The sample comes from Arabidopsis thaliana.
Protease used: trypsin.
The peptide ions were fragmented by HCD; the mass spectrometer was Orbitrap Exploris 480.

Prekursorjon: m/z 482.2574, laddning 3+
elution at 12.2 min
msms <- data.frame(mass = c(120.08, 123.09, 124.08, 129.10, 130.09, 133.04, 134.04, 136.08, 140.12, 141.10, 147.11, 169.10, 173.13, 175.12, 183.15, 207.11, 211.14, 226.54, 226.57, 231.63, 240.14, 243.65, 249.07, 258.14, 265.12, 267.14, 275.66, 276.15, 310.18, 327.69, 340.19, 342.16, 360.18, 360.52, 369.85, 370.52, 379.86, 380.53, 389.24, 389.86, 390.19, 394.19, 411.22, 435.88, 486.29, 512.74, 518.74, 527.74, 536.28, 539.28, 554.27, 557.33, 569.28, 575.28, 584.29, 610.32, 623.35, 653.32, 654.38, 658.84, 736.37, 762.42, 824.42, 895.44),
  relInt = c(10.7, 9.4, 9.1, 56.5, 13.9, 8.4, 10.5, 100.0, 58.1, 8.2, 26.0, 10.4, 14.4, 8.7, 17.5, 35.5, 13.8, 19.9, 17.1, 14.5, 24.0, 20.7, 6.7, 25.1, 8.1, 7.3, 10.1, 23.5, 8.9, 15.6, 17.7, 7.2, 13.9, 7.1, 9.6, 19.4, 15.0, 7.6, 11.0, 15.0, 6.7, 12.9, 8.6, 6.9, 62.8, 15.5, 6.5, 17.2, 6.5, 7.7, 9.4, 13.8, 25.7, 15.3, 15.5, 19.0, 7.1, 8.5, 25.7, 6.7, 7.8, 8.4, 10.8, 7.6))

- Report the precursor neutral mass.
  By the relation M = (m/z − 1.00728) × 3, M is 1443.750 Da.

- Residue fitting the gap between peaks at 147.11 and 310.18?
  The gap comes to 163.07. The residue that fits is tyrosine (Y), residue mass 163.06.

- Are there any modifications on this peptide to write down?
  No, none.

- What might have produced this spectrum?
  1. KGGVHAADVATQYK | almost certain

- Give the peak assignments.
  y1-H2O	129.10
y1-NH3	130.09
imm Y	136.08
y1	147.11
b2-NH3	169.10
b5-NH3^2+	231.63
b5^2+	240.14
b6-NH3^2+	267.14
b6^2+	275.66
y2	310.18
b8-NH3^2+	360.18
y4	539.28
y5	610.32
y13^2+	658.84
b8	736.37
y7	824.42
y8	895.44